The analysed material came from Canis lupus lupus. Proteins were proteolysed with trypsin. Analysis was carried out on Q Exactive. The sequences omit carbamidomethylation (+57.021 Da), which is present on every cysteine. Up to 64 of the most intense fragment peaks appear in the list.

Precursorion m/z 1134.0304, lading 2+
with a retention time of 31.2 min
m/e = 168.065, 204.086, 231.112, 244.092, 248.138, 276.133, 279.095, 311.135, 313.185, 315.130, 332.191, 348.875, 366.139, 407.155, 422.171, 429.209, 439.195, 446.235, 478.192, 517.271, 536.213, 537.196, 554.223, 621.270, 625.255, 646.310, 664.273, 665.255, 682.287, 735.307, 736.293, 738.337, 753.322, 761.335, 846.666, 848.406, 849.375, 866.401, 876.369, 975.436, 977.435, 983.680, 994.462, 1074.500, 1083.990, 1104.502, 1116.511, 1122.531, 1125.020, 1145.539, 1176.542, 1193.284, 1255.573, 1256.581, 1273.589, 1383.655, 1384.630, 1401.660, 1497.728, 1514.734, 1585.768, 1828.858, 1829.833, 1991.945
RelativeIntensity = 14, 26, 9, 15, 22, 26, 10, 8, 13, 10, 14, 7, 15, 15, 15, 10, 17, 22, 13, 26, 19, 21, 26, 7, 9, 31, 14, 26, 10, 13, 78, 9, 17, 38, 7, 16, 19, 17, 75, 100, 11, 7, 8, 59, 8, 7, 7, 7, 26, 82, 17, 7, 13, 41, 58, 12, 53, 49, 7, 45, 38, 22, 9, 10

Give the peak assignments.
y3 (332.191), y4 (446.235), y5 (517.271), y6 (646.310), y7 (761.335), y8 (876.369), y9 (975.436), y10 (1074.500), y11 (1145.539), y12 (1273.589), y13 (1401.660), y14 (1514.734), y15 (1585.768), y17 (1828.858), y18 (1991.945), b2 (276.133), b3 (439.195), b4 (554.223), b5 (682.287), b6 (753.322), b7 (866.401), b8 (994.462), b9 (1122.531), y4-NH3 (429.209), y12-H2O (1255.573), y12-NH3 (1256.581), y13-H2O (1383.655), y13-NH3 (1384.630), y14-NH3 (1497.728), b3-NH3 (422.171), b4-H2O (536.213), b4-NH3 (537.196), b5-H2O (664.273), b5-NH3 (665.255), b6-H2O (735.307), b6-NH3 (736.293), b7-NH3 (849.375), b8-NH3 (977.435), b9-H2O (1104.502), b10-NH3 (1176.542), a2 (248.138), precursor-H2O^2+ (1125.020), int DQ (244.092), int YD (279.095), int QAL (313.185), int DQA (315.130), int YDQ (407.155), int YDQA (478.192)

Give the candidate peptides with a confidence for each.
1. QFYDQALQQAVVDDEANNAK - very high, 99%

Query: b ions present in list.
b2, b3, b4, b5, b6, b7, b8 and b9.

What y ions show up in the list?
y3, y4, y5, y6, y7, y8, y9, y10, y11, y12, y13, y14, y15, y17 and y18.

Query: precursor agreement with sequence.
theoretical_mz=1134.0324; error=-1.7 ppm.